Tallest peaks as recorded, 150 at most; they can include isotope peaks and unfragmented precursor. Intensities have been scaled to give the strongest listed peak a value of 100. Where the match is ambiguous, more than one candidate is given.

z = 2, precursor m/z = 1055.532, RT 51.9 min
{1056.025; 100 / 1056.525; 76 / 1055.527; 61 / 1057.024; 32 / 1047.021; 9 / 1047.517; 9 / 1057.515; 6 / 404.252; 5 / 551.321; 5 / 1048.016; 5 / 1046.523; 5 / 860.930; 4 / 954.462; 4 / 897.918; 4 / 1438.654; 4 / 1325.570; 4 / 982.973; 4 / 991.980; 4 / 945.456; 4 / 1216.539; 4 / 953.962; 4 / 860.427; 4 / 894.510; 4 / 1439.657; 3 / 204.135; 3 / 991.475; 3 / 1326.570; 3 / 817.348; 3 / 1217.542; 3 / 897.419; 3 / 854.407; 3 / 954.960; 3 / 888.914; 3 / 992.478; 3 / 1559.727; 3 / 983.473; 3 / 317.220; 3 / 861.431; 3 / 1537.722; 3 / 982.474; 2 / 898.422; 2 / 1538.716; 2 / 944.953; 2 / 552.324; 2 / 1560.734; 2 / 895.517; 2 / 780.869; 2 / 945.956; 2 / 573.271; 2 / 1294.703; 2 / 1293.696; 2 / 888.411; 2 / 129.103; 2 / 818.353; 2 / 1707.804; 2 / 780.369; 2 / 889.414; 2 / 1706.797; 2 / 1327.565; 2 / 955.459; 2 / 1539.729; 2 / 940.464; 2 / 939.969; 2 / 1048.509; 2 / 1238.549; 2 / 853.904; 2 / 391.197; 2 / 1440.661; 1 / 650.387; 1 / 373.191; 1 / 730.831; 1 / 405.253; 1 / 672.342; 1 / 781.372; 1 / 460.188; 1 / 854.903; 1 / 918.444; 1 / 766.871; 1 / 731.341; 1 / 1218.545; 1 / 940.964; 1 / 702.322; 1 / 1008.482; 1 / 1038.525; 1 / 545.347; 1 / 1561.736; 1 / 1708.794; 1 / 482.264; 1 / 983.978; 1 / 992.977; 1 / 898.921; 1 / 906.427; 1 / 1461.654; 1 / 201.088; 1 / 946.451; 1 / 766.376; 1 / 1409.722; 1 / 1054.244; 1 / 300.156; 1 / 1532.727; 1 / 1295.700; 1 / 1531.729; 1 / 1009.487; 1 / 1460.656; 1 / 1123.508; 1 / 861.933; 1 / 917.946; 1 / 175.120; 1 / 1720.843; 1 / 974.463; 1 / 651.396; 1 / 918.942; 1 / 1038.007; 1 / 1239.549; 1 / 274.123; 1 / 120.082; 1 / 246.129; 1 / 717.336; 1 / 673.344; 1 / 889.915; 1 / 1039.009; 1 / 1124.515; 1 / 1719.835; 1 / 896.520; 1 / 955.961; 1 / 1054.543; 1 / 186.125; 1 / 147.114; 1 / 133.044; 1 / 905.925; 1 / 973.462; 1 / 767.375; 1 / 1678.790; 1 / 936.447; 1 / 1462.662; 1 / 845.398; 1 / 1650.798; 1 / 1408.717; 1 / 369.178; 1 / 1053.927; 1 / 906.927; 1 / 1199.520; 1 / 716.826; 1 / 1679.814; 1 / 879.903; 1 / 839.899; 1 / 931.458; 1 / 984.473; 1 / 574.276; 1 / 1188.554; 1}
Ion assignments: precursor^2+ iso1 (1056.025); precursor^2+ iso2 (1056.525); precursor^2+ (1055.527); precursor^2+ iso3 (1057.024); precursor-17^2+ (1047.021); precursor-17^2+ iso1 (1047.517); y4 (404.252); y5 (551.321); precursor-17^2+ iso2 (1048.016); precursor-18^2+ (1046.523); y15^2+ iso1 (860.930); b16^2+ iso1 (954.462); b15^2+ iso1 (897.918); y17-17^2+ (982.973); y17^2+ iso1 (991.980); b16-17^2+ (945.456); b10 (1216.539); b16^2+ (953.962); y15^2+ (860.427); y8 (894.510); y2 (204.135); y17^2+ (991.475); b7 (817.348); b10 iso1 (1217.542); b15^2+ (897.419); b14^2+ iso1 (854.407); b16^2+ iso2 (954.960); b15-17^2+ (888.914); y17^2+ iso2 (992.478); b13 (1559.727); y17-17^2+ iso1 (983.473); y3 (317.220); y15^2+ iso2 (861.431); b17^2+ (982.474); b15^2+ iso2 (898.422); b16-18^2+ (944.953); y5 iso1 (552.324); b13 iso1 (1560.734); y8 iso1 (895.517); b13^2+ iso1 (780.869); b16-17^2+ iso1 (945.956); y11 iso1 (1294.703); y11 (1293.696); b15-18^2+ (888.411); y1-18 (129.103); b7 iso1 (818.353); b14 iso1 (1707.804); b13^2+ (780.369); b15-17^2+ iso1 (889.414); b14 (1706.797); b16^2+ iso3 (955.459); precursor-17^2+ iso3 (1048.509); b14^2+ (853.904); b3 (391.197); y6 (650.387); b3-18 (373.191); b12^2+ (730.831); y4 iso1 (405.253); b13^2+ iso2 (781.372); b14^2+ iso2 (854.903); y16^2+ iso1 (918.444); b10 iso2 (1218.545); b6 (702.322); b13 iso2 (1561.736); b14 iso2 (1708.794); y17-17^2+ iso2 (983.978); y17^2+ iso3 (992.977); b15^2+ iso3 (898.921); b12 iso1 (1461.654); b16-17^2+ iso2 (946.451); y12 iso1 (1409.722); a13 iso1 (1532.727); y11 iso2 (1295.700); a13 (1531.729); b12 (1460.656); y15^2+ iso3 (861.933); y16^2+ (917.946); y15 iso1 (1720.843); y16^2+ iso2 (918.942); Imm-F (120.082); b15-17^2+ iso2 (889.915); y15 (1719.835); y8 iso2 (896.520); y2-18 (186.125); y1 (147.114); b8 (973.462); b12 iso2 (1462.662); b14-17^2+ (845.398); y12 (1408.717); b10-17 (1199.520); y17-17^2+ iso3 (984.473)
Peptide matches:
1. KFDSSHDRNEPFVFSLGK | high
Mods: none
Share of listed intensity explained: 86%
Cleavages seen: 13 of 17
From protein: Peptidyl-prolyl cis-trans isomerase FKBP5 (FKBP5, Q13451)
Position in protein: 66-83
Taxon: Homo sapiens
Neutral mass: 2109.049 Da
Likely co-fragmented peptide: EAVC[Carbamidomethyl]IVLSDDTC[Carbamidomethyl]SDEKIR (2+, m/z 1055.50): y1 (175.120); b2 (201.088); b3 (300.156); b4 (460.188); b5 (573.271); b6 (672.342); y8 (1008.482); y9 (1123.508); y11 (1325.570); y12 (1438.654); y13 (1537.722); y14 (1650.798)

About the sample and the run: The sample was sourced from Homo sapiens. The sample: extract: whole proteome; method: triplex SILAC (light/medium/heavy), basic reversed-phase fractionation, Q Exactive; silac mix: light DMSO, medium lenalidomide 1 uM, heavy lenalidomide 10 uM; fraction: 13. The proteins were cleaved with trypsin. Fragmentation = HCD.